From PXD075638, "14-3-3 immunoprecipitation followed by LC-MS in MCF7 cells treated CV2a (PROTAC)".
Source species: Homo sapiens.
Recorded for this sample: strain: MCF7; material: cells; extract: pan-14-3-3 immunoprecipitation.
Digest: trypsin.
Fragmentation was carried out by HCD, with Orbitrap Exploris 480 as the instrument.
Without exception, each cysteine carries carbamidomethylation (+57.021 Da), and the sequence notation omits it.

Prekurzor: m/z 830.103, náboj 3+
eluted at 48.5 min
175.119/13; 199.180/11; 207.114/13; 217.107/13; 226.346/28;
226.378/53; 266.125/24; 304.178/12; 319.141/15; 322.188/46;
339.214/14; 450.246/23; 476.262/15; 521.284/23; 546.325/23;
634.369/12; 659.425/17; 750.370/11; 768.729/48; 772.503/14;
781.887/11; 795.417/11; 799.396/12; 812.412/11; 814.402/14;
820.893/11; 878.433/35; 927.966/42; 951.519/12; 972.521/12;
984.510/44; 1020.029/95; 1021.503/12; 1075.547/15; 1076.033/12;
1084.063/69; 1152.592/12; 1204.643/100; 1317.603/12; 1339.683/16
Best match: AIHQALVQQGSAFADRPAFASFR [99%]
PTMs: none | Elemental formula: C112H170N34O31 | Calculated monoisotopic mass: 2487.2771 Da | Intensity explained: 70% | Cleavages seen: 13 of 22 | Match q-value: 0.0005 | From protein: Cytochrome P450 1B1 (CYP1B1, Q16678) | Protein positions: 102-124 | Taxon: Homo sapiens | Order not fixed by the main ion series: A1-I2, G10-A12, F13-D15, P17-S21
Peak assignments:
y1 +R	175.119
y7	795.417
y8 +R	951.519
y8(2+)	476.262
y14(2+)	750.370
y15(2+) +Q	814.402
y16(2+) +Q	878.433
y17(2+) +V	927.966
y18(2+) +L	984.510
y19(2+) +A	1020.029
y21(2+) +HQ	1152.592
y21(3+)	768.729
b3 +AIH	322.188
b4 +Q	450.246
b5 +A	521.284
b6 +L	634.369
b12	1204.643
b21(2+)	1084.063
b3-H2O	304.178
b9-NH3	972.521
b21-NH3(2+)	1075.547
internal-HQ	266.125